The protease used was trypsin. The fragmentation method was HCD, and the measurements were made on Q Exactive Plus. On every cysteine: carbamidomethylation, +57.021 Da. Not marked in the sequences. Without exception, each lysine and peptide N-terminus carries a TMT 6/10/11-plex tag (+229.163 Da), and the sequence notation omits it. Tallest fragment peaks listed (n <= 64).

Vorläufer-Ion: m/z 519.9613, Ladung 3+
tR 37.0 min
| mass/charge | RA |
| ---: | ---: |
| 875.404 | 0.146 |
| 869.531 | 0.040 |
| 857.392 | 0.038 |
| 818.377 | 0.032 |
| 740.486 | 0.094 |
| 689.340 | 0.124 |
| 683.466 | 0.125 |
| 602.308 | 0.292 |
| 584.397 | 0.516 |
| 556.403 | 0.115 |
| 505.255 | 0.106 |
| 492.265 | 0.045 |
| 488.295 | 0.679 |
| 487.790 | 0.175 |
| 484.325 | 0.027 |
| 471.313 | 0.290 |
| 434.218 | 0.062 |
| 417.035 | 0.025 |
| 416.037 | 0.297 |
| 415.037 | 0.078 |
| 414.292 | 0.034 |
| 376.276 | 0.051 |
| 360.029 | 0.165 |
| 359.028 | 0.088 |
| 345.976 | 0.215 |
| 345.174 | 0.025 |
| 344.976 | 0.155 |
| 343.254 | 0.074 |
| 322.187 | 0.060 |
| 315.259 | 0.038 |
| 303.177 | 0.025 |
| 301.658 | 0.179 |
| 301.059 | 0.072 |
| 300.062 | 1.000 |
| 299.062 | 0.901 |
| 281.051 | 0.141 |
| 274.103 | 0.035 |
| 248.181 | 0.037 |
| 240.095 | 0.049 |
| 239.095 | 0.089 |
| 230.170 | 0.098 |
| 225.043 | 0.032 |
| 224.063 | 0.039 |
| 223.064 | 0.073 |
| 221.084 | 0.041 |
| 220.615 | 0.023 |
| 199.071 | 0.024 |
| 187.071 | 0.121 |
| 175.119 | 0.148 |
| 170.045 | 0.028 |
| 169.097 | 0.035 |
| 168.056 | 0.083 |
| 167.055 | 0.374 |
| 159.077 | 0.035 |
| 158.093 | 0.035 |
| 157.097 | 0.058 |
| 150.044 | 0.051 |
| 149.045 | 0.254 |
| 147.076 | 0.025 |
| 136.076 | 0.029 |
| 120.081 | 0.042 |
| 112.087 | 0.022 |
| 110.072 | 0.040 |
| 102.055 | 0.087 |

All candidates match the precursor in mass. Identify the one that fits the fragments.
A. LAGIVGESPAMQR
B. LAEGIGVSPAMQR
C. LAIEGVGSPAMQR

Candidate A. Matched fragment ions of the b and y series: 17 for A, 11 for B and 11 for C.

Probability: 0.99
Assignments:
ion	m/z
b_4	584.40
y_5	602.31
b_3	471.31
y_5++	301.66
y_1	175.12
y_8	875.40
b_5	683.47
y_6	689.34
a_4	556.40
y_4	505.26
tag ion	230.17
b_6	740.49
Imm-E	102.06
b_1	343.25
y_3	434.22
b_7	869.53
a_1	315.26
y_8-H2O	857.39
int. GES	274.10
y_1-NH3	158.09
b_2	414.29
y_7	818.38
y_2	303.18
y_6++	345.17
Imm-R-NH3	112.09